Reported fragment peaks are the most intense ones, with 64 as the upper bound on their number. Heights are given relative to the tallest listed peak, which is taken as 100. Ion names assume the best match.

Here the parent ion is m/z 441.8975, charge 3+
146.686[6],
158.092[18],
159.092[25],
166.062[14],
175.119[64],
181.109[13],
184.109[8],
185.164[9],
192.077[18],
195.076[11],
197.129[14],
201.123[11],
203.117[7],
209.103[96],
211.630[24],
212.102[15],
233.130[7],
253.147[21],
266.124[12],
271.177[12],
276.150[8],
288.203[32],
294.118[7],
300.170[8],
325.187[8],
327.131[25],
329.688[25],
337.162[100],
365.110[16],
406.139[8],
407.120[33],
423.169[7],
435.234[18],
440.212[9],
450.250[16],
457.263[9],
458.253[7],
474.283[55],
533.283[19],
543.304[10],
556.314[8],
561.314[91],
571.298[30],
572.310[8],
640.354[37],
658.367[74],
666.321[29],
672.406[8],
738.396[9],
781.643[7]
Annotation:
mz,ion
158.092,y1-NH3
159.092,imm(W)
175.119,y1
181.109,a2
209.103,b2
266.124,internal HQ
271.177,y2-NH3
276.150,b5²⁺
288.203,y2
300.170,internal WL
329.688,y5²⁺
337.162,b3
450.250,b4
474.283,y3
533.283,b5-H2O
543.304,y4-H2O
561.314,y4
640.354,y5-H2O
658.367,y5
666.321,b6
First choice: AHQLTDPSWLR, 99%
PTMs: none
Elemental formula: C59H90N18O17
Theoretical neutral mass: 1322.6731 Da
Mass error: -1.9 ppm
Cleavages seen: 9 of 10
Stretches of unproven order: A1-H2

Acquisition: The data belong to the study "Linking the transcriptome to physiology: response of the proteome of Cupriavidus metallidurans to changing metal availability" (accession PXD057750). The sample originates from Cupriavidus metallidurans CH34. Sample conditions: medium: Tris-buffered mineral salt medium with sodium gluconate. Protein cleavage by trypsin. The instrument was Orbitrap Exploris 480, and the fragmentation method was HCD.